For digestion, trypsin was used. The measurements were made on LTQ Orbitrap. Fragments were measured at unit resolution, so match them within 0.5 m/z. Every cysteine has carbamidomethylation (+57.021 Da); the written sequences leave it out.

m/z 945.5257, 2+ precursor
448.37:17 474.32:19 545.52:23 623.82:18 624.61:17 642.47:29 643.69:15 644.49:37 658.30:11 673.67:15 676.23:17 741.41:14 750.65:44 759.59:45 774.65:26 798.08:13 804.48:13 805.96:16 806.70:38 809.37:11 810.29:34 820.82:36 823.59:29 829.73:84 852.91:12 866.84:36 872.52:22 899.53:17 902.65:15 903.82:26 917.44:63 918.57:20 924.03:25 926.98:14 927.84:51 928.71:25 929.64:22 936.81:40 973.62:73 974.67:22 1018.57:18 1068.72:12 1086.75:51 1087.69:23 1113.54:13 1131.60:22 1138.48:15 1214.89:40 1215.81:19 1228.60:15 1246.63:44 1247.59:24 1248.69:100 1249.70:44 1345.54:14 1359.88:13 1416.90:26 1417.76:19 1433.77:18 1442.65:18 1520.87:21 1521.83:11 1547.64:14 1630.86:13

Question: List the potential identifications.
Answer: SALSDSDKITLDVATLIK
Probability correct: 0.99

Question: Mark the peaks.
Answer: b5 or y4 (474.32); y5 (545.52); y6 (644.49); b7-H2O (658.30); b7 (676.23); y7 (759.59); b8 (804.48); y15^2+ (810.29); y16^2+ (866.84); y8 (872.52); b9-H2O (899.53); b9 (917.44); b9 iso1 (918.57); p-H2O^2+ (936.81); y9 (973.62); y9 iso1 (974.67); b10 (1018.57); y10-H2O (1068.72); y10 (1086.75); y10 iso1 (1087.69); b11 (1131.60); y11 (1214.89); y11 iso1 (1215.81); b12-H2O (1228.60); b12 (1246.63); b12 iso1 (1247.59); y13 (1416.90); y13 iso1 (1417.76); b16 (1630.86)